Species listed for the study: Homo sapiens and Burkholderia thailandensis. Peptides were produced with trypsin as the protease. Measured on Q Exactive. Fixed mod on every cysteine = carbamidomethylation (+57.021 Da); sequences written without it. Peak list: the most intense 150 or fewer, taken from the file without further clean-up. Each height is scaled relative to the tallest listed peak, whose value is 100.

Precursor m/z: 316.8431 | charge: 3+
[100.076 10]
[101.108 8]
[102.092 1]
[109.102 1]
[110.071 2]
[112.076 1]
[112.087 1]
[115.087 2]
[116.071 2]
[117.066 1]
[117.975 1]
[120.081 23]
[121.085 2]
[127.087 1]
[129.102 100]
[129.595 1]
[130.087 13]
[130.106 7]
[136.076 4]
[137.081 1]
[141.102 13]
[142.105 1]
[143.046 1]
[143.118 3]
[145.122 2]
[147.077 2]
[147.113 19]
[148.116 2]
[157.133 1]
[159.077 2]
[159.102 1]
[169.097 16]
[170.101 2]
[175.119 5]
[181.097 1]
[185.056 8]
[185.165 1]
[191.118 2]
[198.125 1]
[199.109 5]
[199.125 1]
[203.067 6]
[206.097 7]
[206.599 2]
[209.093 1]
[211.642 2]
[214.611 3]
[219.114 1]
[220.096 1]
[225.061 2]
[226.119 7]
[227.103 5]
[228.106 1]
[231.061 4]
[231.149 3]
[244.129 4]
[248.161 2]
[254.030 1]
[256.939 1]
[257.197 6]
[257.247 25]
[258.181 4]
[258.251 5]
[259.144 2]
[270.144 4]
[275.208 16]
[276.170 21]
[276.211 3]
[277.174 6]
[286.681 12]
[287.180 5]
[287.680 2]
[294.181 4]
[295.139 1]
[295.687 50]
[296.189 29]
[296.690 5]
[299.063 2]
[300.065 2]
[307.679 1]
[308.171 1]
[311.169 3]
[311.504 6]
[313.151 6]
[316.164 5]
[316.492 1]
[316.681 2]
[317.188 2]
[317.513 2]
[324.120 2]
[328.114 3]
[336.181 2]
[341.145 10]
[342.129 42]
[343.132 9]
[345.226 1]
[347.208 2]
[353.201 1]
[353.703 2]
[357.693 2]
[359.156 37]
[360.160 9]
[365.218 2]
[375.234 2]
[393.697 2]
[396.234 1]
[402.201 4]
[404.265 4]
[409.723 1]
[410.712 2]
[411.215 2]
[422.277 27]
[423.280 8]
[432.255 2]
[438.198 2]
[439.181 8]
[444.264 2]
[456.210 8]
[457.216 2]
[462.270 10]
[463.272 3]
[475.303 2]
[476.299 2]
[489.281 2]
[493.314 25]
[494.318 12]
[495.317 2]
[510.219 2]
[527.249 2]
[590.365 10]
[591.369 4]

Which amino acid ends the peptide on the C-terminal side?
The residue is lysine (K).

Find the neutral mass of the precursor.
It comes to 947.507 Da, via (m/z − 1.00728) × 3.

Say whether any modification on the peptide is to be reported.
None.

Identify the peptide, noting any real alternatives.
KDDPAFKK, probability 99%

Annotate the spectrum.
129.102  y1-H2O
295.687  y5++
342.129  b3-NH3
359.156  b3
296.189  y5++ isotope
422.277  y3
493.314  y4
120.081  immonium F
276.170  internal FK
147.113  y1
275.208  y2
169.097  internal PA
130.087  y1-NH3
141.102  internal PA-CO
494.318  y4 isotope
590.365  y5
341.145  b3-H2O
360.160  b3 isotope
343.132  b3-NH3 isotope
423.280  y3 isotope
439.181  b4-NH3
456.210  b4
101.108  a1
226.119  b2-H2O
130.106  y1-H2O isotope
203.067  internal DD-CO
277.174  internal FK isotope
257.197  y2-H2O
227.103  b2-NH3
316.164  internal PAF
296.690  y5++ 2nd isotope
231.061  internal DD
244.129  b2
591.369  y5 isotope
402.201  y7-NH3++
258.181  y2-NH3
404.265  y3-H2O
328.114  internal DDP
311.169  precursor-NH3+++
276.211  y2 isotope
211.642  y3++
475.303  y4-H2O
510.219  b5-NH3
347.208  internal AFK
444.264  internal PAFK
457.216  b4 isotope
191.118  internal AF-CO
170.101  internal PA isotope
495.317  y4 2nd isotope
527.249  b5
438.198  b4-H2O
148.116  y1 isotope
410.712  y7++
121.085  immonium F isotope
353.201  y6++
220.096  b4-NH3++
228.106  b2-NH3 isotope
142.105  internal PA-CO isotope
219.114  internal AF
129.595  y2-NH3++

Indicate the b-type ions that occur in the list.
b2, b3, b4 and b5.

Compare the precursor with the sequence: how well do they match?
The calculated m/z comes out at 316.8432, for an error of -0.2 ppm.

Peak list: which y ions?
y1, y2, y3, y4, y5, y6 and y7.